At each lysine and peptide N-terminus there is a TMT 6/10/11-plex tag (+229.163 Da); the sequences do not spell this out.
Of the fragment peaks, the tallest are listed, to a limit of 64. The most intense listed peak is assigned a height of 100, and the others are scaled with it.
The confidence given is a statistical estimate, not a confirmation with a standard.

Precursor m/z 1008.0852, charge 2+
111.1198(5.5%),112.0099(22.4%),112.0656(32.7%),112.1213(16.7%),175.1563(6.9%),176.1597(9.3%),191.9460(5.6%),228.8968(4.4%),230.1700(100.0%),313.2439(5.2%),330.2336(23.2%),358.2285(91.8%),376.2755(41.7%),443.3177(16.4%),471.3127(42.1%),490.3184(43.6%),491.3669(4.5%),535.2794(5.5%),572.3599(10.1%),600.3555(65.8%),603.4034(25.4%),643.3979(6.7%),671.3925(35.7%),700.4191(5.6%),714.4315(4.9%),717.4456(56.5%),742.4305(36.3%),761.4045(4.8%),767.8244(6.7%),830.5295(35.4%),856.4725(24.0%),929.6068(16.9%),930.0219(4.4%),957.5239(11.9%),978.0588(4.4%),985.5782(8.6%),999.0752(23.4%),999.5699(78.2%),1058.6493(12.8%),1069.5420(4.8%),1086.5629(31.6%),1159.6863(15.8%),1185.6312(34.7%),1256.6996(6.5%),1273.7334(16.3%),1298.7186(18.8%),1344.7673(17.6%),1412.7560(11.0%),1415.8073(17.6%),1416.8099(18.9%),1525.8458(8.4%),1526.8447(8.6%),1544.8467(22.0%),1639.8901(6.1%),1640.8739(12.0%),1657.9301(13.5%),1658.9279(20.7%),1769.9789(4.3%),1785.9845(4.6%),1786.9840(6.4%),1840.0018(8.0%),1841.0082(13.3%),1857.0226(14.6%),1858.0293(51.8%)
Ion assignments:
y1 +K 376.2755
y2 +N 490.3184
y3 +L 603.4034
y4 +N 717.4456
y5 +I 830.5295
y6 +V 929.6068
y7 +E 1058.6493
y8 +T 1159.6863
y9 +N 1273.7334
y10 +A 1344.7673
y11 +A 1415.8073
y12 +E 1544.8467
y13 +I 1657.9301
b1 +Q 358.2285
b2 +I 471.3127
b3 +E 600.3555
b4 +A 671.3925
b5 +A 742.4305
b6 +N 856.4725
b7 +T 957.5239
b8 +E 1086.5629
b9 +V 1185.6312
b10 +I 1298.7186
b11 +N 1412.7560
b12 +L 1525.8458
b13 +N 1639.8901
y4-NH3 700.4191
y9-NH3 1256.6996
y12-H2O 1526.8447
b8-NH3 1069.5420
a1 330.2336
a2 443.3177
a3 572.3599
a4 643.3979
a5 714.4315
p-H2O(2+) 999.0752
p-NH3(2+) 999.5699
cleaved tag 230.1700
y11 13C 1416.8099
y13 13C 1658.9279
Candidates: {"QIEAANTEVINLNK": "very high"}
Elemental formula: C82[13C]8H153N21[15N]2O28
Precursor mass error: +4.7 ppm
Intensity explained: 80%
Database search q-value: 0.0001
Observed mass: 2014.156 Da
Residues the ladder does not order: none

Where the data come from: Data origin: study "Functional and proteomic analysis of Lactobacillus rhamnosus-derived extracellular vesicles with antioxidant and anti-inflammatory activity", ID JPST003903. organism=Lacticaseibacillus rhamnosus. The sample: strain: BS-Pro-8 (KCTC 15876BP); material: bacterial vesicles (extracellular vesicles and cell-derived vesicles, pooled); method: TMT 6-plex, nano-LC C18, Orbitrap Exploris 480; tmt channels: extracellular vesicles and cell-derived vesicles. Cleaved with trypsin. MS2 fragmentation method: HCD.